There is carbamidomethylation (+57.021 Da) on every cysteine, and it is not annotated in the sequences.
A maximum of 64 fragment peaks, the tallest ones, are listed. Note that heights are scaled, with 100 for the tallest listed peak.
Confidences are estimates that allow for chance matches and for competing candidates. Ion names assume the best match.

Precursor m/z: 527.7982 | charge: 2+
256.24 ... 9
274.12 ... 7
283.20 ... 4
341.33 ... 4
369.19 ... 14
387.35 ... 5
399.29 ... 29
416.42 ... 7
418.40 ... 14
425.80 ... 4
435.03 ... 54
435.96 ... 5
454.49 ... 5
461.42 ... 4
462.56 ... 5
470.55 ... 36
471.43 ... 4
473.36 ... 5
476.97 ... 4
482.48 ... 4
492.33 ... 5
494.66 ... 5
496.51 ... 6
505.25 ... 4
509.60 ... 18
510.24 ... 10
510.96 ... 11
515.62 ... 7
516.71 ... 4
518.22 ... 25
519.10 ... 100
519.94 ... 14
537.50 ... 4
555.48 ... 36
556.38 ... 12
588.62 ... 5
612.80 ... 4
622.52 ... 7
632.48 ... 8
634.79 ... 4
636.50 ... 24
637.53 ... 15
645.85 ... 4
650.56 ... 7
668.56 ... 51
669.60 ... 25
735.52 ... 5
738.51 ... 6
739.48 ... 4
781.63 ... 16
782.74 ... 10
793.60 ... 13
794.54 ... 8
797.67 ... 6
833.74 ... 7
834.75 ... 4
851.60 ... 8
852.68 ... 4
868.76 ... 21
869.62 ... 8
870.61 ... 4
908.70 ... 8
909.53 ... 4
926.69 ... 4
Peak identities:
256.24 b3-H2O
387.35 b4
418.40 y4
435.03 y8++
470.55 y9++
482.48 b5-H2O
519.10 prec-H2O++
537.50 y5-H2O
555.48 y5
556.38 y5 isotope
650.56 y6-H2O
668.56 y6
669.60 y6 isotope
738.51 b7
781.63 y7
782.74 y7 isotope
868.76 y8
869.62 y8 isotope
908.70 b9
909.53 b9 isotope
Candidate sequences:
- DASILHTIGK 0.99
Bonds covered: 8 of 9
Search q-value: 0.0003
Measured neutral mass: 1053.582 Da
Order taken from the database: I8-G9

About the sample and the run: The biological source of the sample is Selaginella moellendorffii. Experimental condition: run type: fraction series; material: green tissue; extract: native protein extract, size exclusion chromatography; fraction: SEC fraction 30. The protease used was trypsin. Instrument of acquisition: Orbitrap Fusion Lumos. MS2 resolution: low (0.5 m/z tolerance).